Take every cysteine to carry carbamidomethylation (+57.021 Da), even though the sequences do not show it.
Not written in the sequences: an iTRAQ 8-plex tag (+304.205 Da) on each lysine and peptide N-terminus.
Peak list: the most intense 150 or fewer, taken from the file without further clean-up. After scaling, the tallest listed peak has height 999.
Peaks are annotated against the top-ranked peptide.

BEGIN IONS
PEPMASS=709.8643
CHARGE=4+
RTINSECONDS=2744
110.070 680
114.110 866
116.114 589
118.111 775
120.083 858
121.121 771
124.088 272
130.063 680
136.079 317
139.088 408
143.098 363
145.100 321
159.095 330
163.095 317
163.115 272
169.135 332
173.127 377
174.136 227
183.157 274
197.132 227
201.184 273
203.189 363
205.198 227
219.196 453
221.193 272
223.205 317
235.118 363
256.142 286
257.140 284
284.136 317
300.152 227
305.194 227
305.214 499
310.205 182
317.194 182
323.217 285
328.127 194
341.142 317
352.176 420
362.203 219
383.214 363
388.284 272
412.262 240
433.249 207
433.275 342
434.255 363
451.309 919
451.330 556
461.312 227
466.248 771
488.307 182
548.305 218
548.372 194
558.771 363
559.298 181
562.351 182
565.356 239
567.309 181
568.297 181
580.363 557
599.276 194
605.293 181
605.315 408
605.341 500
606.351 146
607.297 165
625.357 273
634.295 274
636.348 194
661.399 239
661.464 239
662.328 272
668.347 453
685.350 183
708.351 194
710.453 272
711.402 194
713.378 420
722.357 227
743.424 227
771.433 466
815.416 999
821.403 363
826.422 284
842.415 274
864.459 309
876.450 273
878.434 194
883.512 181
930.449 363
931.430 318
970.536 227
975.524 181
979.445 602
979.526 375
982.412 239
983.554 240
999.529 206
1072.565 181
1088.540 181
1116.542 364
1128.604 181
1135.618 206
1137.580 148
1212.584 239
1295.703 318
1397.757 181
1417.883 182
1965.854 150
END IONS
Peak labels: {"466.248": "y4", "567.309": "y5 +T", "668.347": "y6 +T", "815.416": "y7 +F", "930.449": "y8 +D", "433.275": "b1 +Q", "605.315": "b3 +GD", "1116.542": "b7", "558.771": "b7²⁺", "607.297": "b8²⁺ +P", "713.378": "b10²⁺ +VL", "352.176": "y3-NH3", "685.350": "b4-NH3", "1088.540": "a7", "110.070": "immonium H", "136.079": "immonium Y", "305.214": "whole tag", "114.110": "reporter", "116.114": "reporter", "118.111": "reporter", "121.121": "reporter"}
Top candidate: QGDPNYHPVLPWVVDFTTPHGR
How sure: 90%
Close rivals: none found
PTMs: only the fixed ones | Theoretical neutral mass: 2835.4400 Da | Mass error: -4.2 ppm | Backbone bonds with an ion: 10 of 21 | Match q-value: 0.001 | Neutral mass: 2835.428 Da | Residues whose order the peaks leave open: G2-D3, P4-H7, V9-L10, P11-V14, P19-R22

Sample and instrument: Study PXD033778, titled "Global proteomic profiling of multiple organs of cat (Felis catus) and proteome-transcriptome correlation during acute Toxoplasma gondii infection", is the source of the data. Sample from Felis catus. Conditions of this sample: time: 7 days post-infection. Digestion was done with trypsin. The instrument used was TripleTOF 5600.